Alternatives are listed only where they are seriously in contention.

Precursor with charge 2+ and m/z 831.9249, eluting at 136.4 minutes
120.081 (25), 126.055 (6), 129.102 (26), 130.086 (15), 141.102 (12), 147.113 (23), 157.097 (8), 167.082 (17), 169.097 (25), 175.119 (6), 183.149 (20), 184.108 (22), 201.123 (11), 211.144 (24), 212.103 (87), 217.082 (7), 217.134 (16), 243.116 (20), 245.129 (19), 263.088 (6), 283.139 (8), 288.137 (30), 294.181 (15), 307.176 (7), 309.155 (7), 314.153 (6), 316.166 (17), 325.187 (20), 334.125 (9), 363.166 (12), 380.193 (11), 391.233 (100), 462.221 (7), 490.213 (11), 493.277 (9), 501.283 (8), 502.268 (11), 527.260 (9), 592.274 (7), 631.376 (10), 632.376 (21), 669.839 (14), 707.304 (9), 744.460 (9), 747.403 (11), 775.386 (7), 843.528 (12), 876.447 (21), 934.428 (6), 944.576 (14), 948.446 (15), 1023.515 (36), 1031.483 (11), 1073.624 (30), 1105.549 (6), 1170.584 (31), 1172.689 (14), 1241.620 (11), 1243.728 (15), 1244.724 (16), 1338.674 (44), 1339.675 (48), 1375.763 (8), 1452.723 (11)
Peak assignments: 120.081 = immonium F, 129.102 = y1-H2O, 130.086 = y1-NH3, 141.102 = internal PA-CO, 147.113 = y1, 169.097 = internal PA, 183.149 = a2, 184.108 = internal PN-CO, 211.144 = b2, 212.103 = internal PN, 217.134 = internal PF-CO, 245.129 = internal PF, 283.139 = internal NPA, 294.181 = y2, 307.176 = b3-H2O, 309.155 = internal PNP, 316.166 = internal PAF, 325.187 = b3, 380.193 = internal PNPA, 391.233 = y3, 493.277 = b5, 501.283 = y4-H2O, 502.268 = y4-NH3, 527.260 = internal PNPAF, 592.274 = internal PAFFE, 632.376 = y5, 669.839 = y11^2, 707.304 = internal PAFFED, 747.403 = y6, 775.386 = y13^2, 876.447 = y7, 1023.515 = y8, 1031.483 = b9, 1170.584 = y9, 1241.620 = y10, 1338.674 = y11, 1339.675 = y11+i, 1452.723 = y12
Likeliest peptide: IPNPAFFEDLQPFK - 90%
Precursor mass error: -6.1 ppm | Backbone bonds with an ion: 12 of 13 | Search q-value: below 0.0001 | Species: Dicentrarchus labrax
Looks chimeric with: GVMMAVETVINELKK, charge 2, m/z 831.45; its peaks: 157.097 = b2, 288.137 = b3, 490.213 = b5, 631.376 = y5, 744.460 = y6, 843.528 = y7, 944.576 = y8, 1073.624 = y9, 1172.689 = y10, 1243.728 = y11

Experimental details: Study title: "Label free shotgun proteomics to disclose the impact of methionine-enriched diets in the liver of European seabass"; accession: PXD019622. The specimen is from Dicentrarchus labrax. Cleavage enzyme: trypsin. Instrument used: Q Exactive.